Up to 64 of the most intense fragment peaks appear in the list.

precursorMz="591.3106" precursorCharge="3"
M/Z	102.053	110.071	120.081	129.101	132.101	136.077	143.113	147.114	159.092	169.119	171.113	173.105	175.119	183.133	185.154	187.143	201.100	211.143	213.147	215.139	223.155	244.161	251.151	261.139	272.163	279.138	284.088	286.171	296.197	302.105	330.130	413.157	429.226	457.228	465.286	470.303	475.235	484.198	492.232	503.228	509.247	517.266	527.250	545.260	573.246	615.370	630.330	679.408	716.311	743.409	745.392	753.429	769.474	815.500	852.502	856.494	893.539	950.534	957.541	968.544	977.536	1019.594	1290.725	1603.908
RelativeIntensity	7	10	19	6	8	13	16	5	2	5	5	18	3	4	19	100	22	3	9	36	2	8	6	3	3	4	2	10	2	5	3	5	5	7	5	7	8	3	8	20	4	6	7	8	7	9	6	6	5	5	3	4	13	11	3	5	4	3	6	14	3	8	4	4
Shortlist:
1. TLAEEGDVTLLHLTM[Oxidation]L, probability 99%
Mods: oxidation on M15
Chemical formula: C77H130N18O27S
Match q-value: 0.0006
Measured neutral mass: 1770.910 Da
Termini: one end was not made by the enzyme
Order not shown by the fragments: T1-L2, E4-D7, H12-T14
Identified fragments: 102.053 = E immonium; 110.071 = H immonium; 132.101 = y1; 187.143 = a2; 215.139 = b2; 279.138 = y2; 286.171 = b3; 330.130 = internal-AEE; 630.330 = y5; 679.408 = y6-CH4SO; 716.311 = b7; 743.409 = y6; 856.494 = y7; 893.539 = y8-CH4SO; 957.541 = y8

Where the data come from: Enzymatic digestion was performed using trypsin.